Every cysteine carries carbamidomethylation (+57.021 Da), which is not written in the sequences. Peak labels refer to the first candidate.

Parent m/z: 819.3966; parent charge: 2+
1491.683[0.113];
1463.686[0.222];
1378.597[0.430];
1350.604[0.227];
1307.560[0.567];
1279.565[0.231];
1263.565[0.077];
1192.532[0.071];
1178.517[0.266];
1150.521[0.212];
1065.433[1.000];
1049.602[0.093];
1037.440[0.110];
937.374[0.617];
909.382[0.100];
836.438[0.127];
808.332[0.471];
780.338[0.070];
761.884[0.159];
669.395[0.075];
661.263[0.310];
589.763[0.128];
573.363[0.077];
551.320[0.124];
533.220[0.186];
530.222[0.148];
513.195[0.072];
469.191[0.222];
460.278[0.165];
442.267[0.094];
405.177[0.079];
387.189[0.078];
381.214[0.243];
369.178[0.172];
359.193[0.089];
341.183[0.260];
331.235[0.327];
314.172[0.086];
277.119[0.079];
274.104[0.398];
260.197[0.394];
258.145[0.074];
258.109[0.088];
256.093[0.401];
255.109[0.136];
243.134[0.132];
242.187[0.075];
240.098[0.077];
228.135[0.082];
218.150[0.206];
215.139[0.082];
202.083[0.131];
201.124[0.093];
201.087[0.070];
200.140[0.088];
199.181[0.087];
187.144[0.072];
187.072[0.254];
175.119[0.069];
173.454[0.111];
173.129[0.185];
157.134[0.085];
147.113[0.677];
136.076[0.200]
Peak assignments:
147.113	y1
260.197	y2
331.235	y3
460.278	y4
573.363	y5
761.884	y12++
530.222	b4
661.263	b5
808.332	b6
937.374	b7
469.191	b7++
1065.433	b8
533.220	b8++
1178.517	b9
589.763	b9++
1307.560	b10
1378.597	b11
1491.683	b12
242.187	y2-H2O
442.267	y4-H2O
255.109	b2-NH3
513.195	b4-NH3
780.338	a6
909.382	a7
1037.440	a8
1150.521	a9
1279.565	a10
1350.604	a11
1463.686	a12
201.087	int EA
215.139	int LE-CO
240.098	int EQ-H2O
243.134	int LE
258.109	int EQ
277.119	int FE
314.172	int LEA
405.177	int FEQ
Likeliest peptide: DREEMFEQLEALK (prob. 0.99)
Calculated monoisotopic mass: 1636.7767 Da
Mass error: +1.2 ppm
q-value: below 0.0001
Source protein: Formate acetyltransferase (pflB, D5RDZ7)
Protein positions: 207-219
Species: Fusobacterium nucleatum
Neutral mass: 1636.779 Da
Order not shown by the fragments: R2-E4

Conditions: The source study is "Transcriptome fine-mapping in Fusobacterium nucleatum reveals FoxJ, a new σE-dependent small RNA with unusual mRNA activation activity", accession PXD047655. The sample originates from Fusobacterium nucleatum subsp. nucleatum ATCC 23726. Conditions of this sample: strain: ATCC 23726; material: cells; genome: NZ_CP028109.1. The peptides come from proteins digested with trypsin. The measurements used Orbitrap Fusion as the mass spectrometer and HCD for fragmentation.